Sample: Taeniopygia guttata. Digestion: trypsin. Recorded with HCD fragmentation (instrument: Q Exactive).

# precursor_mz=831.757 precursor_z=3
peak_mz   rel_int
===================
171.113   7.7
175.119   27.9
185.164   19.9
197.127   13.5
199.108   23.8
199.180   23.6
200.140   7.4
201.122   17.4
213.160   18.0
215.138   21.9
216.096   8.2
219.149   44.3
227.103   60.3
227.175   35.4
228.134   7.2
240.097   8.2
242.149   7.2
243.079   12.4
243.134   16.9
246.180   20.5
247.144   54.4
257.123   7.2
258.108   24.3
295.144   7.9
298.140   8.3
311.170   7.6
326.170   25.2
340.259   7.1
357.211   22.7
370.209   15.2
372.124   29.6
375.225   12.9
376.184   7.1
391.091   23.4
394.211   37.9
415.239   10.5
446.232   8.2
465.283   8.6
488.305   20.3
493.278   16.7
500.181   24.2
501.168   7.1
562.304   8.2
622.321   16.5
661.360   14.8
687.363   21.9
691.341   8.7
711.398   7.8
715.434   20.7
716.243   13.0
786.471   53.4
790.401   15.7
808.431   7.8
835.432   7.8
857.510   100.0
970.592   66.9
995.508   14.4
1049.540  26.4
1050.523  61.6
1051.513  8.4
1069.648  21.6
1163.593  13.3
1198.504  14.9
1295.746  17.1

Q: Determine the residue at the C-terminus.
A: K, that is, lysine.

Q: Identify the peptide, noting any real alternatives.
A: VFFVESVC(cam)DDPEVIAANILEVK
Posterior probability: 99%

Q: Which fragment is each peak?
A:
185.16: internal VI-CO
199.11: internal PE-CO
199.18: internal IL-CO
200.14: internal NI-CO
213.16: internal VI
215.14: internal LE-CO
219.15: a2+
227.10: internal PE
227.18: internal IL
228.13: internal NI
243.13: internal LE
246.18: y2+
247.14: b2+
257.12: internal AAN
295.14: internal FF
326.17: internal PEV
357.21: y3-H2O+
370.21: internal IAAN
375.23: y3+
376.18: internal FVE
391.09: internal C(cam)DD
394.21: b3+
465.28: a4+
488.31: y4+
493.28: b4+
622.32: b5+
691.34: b6-H2O+
715.43: y6+
786.47: y7+
790.40: b7-H2O+
808.43: b7+
857.51: y8+
970.59: y9+
1050.52: y19++
1069.65: y10+
1198.50: b10+
1295.75: y12+

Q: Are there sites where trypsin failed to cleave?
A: The peptide contains none.